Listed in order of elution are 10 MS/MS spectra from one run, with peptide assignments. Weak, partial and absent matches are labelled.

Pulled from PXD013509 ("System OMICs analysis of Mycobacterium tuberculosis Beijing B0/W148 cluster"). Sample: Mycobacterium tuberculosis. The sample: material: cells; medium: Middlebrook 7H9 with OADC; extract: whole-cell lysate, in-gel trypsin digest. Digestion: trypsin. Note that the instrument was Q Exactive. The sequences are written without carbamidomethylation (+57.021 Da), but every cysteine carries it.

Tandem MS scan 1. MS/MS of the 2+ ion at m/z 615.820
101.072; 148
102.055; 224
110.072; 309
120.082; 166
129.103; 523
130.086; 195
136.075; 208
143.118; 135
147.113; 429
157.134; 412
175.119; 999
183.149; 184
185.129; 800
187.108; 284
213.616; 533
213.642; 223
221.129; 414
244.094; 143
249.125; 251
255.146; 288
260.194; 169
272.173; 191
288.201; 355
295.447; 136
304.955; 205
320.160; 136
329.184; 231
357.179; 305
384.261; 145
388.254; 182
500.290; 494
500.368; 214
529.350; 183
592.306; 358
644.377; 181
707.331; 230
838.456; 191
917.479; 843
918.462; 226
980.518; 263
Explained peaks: 175.119 y1; 592.306 y5; 707.331 y6; 185.129 b2; 157.134 a2; 357.179 int(LDQ); 101.072 immonium Q; 102.055 immonium E
Proposed peptide: LAEPLDQTTSR, near certain, 99%
Mods: none; Calculated monoisotopic mass: 1229.6252 Da; Bond coverage: 4 of 10; Organism: Mycobacterium tuberculosis

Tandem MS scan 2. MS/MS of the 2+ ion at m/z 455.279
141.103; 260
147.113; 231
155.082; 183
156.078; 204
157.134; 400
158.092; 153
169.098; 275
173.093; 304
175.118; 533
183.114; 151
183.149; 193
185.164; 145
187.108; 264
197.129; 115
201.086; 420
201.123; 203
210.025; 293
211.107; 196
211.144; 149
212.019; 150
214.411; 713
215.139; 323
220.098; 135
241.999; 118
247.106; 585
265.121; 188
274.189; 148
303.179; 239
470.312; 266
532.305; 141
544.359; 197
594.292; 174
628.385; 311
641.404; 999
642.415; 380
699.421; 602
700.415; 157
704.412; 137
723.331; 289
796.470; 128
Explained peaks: 175.118 y1; 274.189 y2; 470.312 y4; 628.385 y6; 699.421 y7; 796.470 y8; 211.144 b2; 158.092 y1-NH3; 183.149 a2
Proposed peptide: LPAGTPVVR, near certain, 99%
Mods: none; Calculated monoisotopic mass: 908.5444 Da; Bond coverage: 6 of 8; Organism: Mycobacterium tuberculosis

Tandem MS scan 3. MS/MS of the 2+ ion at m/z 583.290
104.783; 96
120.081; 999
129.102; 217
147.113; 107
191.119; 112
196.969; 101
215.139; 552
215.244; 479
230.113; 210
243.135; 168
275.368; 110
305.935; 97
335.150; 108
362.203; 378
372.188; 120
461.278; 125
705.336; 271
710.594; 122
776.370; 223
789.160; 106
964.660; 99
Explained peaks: 147.113 y1; 362.203 y3; 461.278 y4; 705.336 y6; 776.370 y7; 243.135 b2; 129.102 y1-H2O; 372.188 b3-H2O; 215.139 a2; 120.081 immonium F
Proposed peptide: ELFADEVTNK, near certain, 99%
Mods: none; Calculated monoisotopic mass: 1164.5663 Da; Bond coverage: 6 of 9

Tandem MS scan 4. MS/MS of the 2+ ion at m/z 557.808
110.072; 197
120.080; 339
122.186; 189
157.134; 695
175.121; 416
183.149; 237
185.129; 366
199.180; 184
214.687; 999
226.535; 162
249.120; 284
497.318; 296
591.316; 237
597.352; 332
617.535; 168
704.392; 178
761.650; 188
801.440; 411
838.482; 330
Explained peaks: 175.121 y1; 591.316 y5; 704.392 y6; 801.440 y7; 185.129 b2; 157.134 a2
Proposed peptide: ALEPLEVTSR, near certain, 99%
Mods: none; Calculated monoisotopic mass: 1113.6030 Da; Bond coverage: 5 of 9; Organism: Mycobacterium tuberculosis

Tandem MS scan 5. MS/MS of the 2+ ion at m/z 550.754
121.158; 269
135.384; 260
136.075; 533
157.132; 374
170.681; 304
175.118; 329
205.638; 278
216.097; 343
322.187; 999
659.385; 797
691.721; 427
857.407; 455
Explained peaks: 175.118 y1; 322.187 y2; 857.407 y7; 216.097 a2; 136.075 immonium Y
Proposed peptide: NEGYISDFR, very likely, 90%
Mods: none; Calculated monoisotopic mass: 1099.4934 Da; Bond coverage: 3 of 8; Organism: Mycobacterium tuberculosis

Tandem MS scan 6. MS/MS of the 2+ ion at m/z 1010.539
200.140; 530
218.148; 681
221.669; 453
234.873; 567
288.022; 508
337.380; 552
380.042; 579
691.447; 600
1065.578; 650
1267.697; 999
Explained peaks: 218.148 y2; 1065.578 y10; 1267.697 y12; 200.140 a2
Proposed peptide: NLPGSANVTTGQVYSTVIAK, toss-up, 60%

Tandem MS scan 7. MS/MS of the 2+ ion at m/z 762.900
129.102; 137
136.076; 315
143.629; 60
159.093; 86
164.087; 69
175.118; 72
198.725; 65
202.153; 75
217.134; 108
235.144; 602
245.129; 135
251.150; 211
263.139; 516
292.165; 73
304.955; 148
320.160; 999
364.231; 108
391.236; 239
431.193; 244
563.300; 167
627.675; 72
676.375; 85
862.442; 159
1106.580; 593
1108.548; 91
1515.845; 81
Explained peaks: 563.300 y5; 676.375 y6; 862.442 y8; 1106.580 y10; 263.139 b2; 320.160 b3; 129.102 y1-H2O; 245.129 b2-H2O; 235.144 a2; 292.165 a3; 431.193 int(PFAD); 136.076 immonium Y
Proposed peptide: VYGVPFADISVTEK, very likely, 90%
Mods: none; Calculated monoisotopic mass: 1523.7872 Da; Bond coverage: 6 of 13; Organism: Mycobacterium tuberculosis

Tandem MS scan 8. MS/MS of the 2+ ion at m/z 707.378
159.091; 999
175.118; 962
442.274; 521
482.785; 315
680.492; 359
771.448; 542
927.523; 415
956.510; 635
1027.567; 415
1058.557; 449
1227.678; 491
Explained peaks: 175.118 y1; 442.274 y4; 956.510 y9; 1227.678 y12; 159.091 immonium W
Proposed peptide: WSLASVNVDVAPR, very likely, 90%
Mods: none; Calculated monoisotopic mass: 1412.7412 Da; Bond coverage: 4 of 12; Organism: Mycobacterium tuberculosis

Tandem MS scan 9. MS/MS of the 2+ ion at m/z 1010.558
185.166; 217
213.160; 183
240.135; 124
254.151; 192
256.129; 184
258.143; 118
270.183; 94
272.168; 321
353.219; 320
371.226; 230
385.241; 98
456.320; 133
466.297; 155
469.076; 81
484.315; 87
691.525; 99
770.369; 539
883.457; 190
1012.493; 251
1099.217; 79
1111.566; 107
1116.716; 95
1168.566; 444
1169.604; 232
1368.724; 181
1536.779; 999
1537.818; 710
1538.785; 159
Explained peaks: 272.168 y2; 770.369 y7; 883.457 y8; 1012.493 y9; 1111.566 y10; 1168.566 y11; 1368.724 y13; 1536.779 y15; 213.160 b2; 270.183 b3; 371.226 b4; 484.315 b5; 353.219 b4-H2O; 466.297 b5-H2O; 185.166 a2; 240.135 int(VGT-H2O); 256.129 int(PAS); 258.143 int(VGT)
Proposed peptide: LVGTLPASLGVEIPANSEPR, near certain, 99%
Mods: none; Calculated monoisotopic mass: 2019.1001 Da; Bond coverage: 11 of 19

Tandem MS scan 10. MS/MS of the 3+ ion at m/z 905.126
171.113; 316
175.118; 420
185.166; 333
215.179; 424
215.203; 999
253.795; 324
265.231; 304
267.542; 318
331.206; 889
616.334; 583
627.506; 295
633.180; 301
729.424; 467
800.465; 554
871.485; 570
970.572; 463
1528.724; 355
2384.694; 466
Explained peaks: 175.118 y1; 331.206 y3; 616.334 y6; 729.424 y7; 800.465 y8; 871.485 y9; 970.572 y10; 171.113 int(IG)
Proposed peptide: EAADIGLITMAADDVDAAVAALVADVGR, very likely, 90%
Mods: none; Calculated monoisotopic mass: 2712.3640 Da; Bond coverage: 7 of 27